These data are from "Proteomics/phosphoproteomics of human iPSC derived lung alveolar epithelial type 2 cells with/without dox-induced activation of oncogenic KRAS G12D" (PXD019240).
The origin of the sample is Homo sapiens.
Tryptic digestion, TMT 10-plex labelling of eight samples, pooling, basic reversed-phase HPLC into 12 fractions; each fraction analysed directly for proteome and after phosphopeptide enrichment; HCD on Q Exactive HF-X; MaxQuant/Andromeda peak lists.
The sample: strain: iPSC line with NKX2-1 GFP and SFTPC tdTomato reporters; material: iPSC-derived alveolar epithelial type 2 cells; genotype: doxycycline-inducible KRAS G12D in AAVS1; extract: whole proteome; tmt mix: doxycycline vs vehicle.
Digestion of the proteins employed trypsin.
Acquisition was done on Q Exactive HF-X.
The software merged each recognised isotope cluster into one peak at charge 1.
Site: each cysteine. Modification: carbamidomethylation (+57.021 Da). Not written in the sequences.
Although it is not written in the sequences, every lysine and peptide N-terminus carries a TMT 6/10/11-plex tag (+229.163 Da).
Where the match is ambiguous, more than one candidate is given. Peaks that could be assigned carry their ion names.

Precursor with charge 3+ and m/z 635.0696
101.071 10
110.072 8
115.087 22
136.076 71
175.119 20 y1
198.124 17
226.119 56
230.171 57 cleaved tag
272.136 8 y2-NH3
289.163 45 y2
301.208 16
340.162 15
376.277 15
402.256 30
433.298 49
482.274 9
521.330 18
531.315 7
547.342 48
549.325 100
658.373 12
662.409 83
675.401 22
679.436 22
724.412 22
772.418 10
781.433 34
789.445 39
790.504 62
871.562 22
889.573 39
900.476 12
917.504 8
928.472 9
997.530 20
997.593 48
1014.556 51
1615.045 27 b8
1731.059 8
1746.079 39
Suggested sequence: LKKLELSDNR, about even, 60%
Precursor neutral mass: 1902.187 Da